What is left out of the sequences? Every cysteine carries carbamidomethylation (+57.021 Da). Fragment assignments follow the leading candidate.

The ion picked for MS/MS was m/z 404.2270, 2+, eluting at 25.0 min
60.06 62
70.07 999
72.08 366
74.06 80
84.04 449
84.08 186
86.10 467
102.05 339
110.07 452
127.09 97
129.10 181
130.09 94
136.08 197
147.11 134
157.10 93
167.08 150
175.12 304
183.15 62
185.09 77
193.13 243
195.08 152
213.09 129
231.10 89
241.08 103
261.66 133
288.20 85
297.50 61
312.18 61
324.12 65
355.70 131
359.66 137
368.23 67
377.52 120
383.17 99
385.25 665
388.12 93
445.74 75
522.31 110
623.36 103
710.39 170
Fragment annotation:
* 175.12 = y1
* 288.20 = y2
* 385.25 = y3
* 710.39 = y6
* 355.70 = y6++
* 368.23 = y3-NH3
* 157.10 = internal SP-CO
* 167.08 = internal SP-H2O
* 185.09 = internal SP
* 70.07 = imm(P)
* 74.06 = imm(T)
* 86.10 = imm(L/I)
* 110.07 = imm(H)
Assignment: PHTSPLR (95%)
Elemental formula: C35H58N12O10
Monoisotopic mass: 806.4399 Da
Precursor mass error: -0.5 ppm
Share of listed intensity explained: 49%
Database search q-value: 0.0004
Source protein: Transcription factor ETV6 (etv6, A0A671YQJ1)
Residues: 1-7
Organism: Sparus aurata

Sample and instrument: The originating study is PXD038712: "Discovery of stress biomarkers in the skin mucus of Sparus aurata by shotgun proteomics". The biological material was derived from Sparus aurata. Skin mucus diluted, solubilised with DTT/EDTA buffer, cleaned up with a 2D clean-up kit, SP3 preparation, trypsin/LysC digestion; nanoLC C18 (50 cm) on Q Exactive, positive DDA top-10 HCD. The proteins underwent trypsin digestion. Source instrument: Q Exactive.